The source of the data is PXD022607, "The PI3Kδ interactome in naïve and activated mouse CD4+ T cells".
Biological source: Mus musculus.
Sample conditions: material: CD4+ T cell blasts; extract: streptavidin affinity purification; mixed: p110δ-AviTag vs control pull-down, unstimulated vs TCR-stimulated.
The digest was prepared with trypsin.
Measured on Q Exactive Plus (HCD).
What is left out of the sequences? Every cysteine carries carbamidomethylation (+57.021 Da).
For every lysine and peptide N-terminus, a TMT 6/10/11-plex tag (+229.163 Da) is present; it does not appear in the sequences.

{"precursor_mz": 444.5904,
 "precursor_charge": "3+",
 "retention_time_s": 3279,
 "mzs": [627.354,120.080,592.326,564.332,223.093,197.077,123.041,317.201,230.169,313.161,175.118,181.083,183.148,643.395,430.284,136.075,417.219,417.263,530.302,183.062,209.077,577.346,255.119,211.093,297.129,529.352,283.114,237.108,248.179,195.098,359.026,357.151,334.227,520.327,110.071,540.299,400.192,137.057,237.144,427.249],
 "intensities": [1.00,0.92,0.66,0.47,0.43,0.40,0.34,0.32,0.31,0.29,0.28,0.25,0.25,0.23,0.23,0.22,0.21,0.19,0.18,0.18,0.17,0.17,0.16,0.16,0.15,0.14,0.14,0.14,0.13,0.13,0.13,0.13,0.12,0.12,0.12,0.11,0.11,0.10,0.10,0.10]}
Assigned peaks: y(5) at 627.354; Imm-F at 120.080; b(3) at 592.326; a(3) at 564.332; b(1) at 317.201; whole tag at 230.169; y(1) at 175.118; y(3) at 417.219; a(2) at 417.263; y(4) at 530.302; y(3)-NH3 at 400.192; b(2)-H2O at 427.249
Peptide call: SQFLPINQR
Confidence: high, 99%
PTMs: only the fixed ones; Elemental formula: C57[13C]4H99N16[15N]O16; Calculated mass: 1330.7560 Da; Precursor mass error: -5.0 ppm; Intensity explained: 48%; Bonds covered: 6 of 8; Precursor neutral mass: 1330.749 Da; Order not shown by the fragments: Q2-F3, N7-Q8